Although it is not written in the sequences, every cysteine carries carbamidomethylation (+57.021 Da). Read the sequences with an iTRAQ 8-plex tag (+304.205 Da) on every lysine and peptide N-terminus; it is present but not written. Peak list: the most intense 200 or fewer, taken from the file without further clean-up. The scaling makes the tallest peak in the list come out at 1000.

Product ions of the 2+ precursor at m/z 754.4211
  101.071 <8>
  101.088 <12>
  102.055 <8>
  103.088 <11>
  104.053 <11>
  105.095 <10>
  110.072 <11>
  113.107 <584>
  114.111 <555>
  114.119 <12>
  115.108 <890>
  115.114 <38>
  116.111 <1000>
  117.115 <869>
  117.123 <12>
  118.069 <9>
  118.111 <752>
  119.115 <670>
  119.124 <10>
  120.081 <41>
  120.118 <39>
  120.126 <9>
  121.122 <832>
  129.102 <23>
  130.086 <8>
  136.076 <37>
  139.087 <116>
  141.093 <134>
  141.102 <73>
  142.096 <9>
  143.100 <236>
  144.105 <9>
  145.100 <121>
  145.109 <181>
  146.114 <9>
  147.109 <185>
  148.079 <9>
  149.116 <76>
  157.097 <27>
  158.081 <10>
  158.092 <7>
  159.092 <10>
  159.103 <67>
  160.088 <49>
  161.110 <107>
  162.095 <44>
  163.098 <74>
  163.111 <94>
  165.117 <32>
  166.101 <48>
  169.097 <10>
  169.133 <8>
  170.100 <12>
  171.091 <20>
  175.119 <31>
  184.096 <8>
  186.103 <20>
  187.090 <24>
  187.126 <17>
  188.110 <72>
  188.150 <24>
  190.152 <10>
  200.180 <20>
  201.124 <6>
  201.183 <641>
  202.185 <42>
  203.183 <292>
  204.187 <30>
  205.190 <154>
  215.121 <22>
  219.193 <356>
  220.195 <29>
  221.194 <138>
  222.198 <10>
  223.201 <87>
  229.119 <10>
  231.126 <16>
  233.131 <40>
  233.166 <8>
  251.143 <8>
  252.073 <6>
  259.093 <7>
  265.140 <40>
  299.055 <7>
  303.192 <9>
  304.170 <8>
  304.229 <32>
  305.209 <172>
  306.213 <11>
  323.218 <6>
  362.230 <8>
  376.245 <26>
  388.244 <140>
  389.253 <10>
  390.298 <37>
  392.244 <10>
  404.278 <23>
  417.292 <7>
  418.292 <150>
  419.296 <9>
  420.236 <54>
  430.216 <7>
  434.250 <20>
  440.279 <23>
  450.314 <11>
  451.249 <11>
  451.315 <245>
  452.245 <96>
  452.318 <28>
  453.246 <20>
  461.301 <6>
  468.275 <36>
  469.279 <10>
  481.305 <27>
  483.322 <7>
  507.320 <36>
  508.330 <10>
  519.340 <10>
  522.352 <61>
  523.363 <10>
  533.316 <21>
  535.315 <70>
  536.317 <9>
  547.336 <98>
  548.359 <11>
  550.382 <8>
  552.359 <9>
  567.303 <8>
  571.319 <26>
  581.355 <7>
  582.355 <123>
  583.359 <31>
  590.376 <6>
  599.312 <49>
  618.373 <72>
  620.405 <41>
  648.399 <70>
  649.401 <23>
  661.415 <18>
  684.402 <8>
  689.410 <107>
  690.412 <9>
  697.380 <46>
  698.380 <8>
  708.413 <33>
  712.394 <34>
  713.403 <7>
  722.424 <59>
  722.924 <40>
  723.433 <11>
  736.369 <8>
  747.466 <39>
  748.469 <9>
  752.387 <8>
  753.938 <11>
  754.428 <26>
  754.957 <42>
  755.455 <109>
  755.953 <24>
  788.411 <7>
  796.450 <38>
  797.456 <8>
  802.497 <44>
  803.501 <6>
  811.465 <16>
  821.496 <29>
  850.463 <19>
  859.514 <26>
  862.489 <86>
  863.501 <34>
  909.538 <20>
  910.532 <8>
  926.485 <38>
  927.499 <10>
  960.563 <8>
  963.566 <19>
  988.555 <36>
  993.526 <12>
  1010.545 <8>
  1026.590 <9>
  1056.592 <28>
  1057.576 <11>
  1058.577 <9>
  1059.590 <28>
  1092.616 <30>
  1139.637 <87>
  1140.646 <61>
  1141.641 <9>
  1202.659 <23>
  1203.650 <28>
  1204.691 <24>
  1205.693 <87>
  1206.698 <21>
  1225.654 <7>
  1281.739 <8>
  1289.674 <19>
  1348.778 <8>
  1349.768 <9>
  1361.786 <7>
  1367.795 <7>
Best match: M(+15.99)FLVDMK (strong)
Mods: oxidation on M1; Error: -8.2 ppm; Bond coverage: 6 of 6; Order not fixed by the main ion series: none
Peak annotations: 104.05 [M immonium], 113.11 [tag reporter], 114.11 [tag reporter], 114.12 [tag reporter], 115.11 [tag reporter], 115.11 [tag reporter], 116.11 [tag reporter], 117.12 [tag reporter], 118.11 [tag reporter], 119.12 [tag reporter], 120.12 [tag reporter], 121.12 [tag reporter], 305.21 [cleaved tag], 306.21 [cleaved tag+i], 451.32 [y1], 452.25 [b1], 452.32 [y1+i], 453.25 [b1+i], 535.32 [b2-CH4SO], 536.32 [b2-CH4SO+i], 571.32 [a2], 582.36 [y2], 583.36 [y2+i], 599.31 [b2], 648.40 [b3-CH4SO], 649.40 [b3-CH4SO+i], 684.40 [a3], 697.38 [y3], 698.38 [y3+i], 712.39 [b3], 713.40 [b3+i], 722.42 [precursor-CH4SO^2], 722.92 [precursor-CH4SO^2+i], 747.47 [b4-CH4SO], 748.47 [b4-CH4SO+i], 796.45 [y4], 797.46 [y4+i], 811.47 [b4], 862.49 [b5-CH4SO], 909.54 [y5], 926.49 [b5], 993.53 [b6-CH4SO], 1056.59 [y6]

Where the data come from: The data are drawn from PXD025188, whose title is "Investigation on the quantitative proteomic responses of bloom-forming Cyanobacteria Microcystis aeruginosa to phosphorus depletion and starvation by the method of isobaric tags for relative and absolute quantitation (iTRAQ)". Source organism: Microcystis aeruginosa. Sample details: strain: FACHB-905; material: cells; medium: BG-11 with varied phosphorus; time: 7 days; mixed conditions: phosphorus 5.4 mg/L (2 replicates), 0.054 mg/L (3 replicates), 0 mg/L (3 replicates); fraction: SCX fraction 7. The proteins were cleaved with trypsin. Instrument: Q Exactive HF; fragmentation: HCD.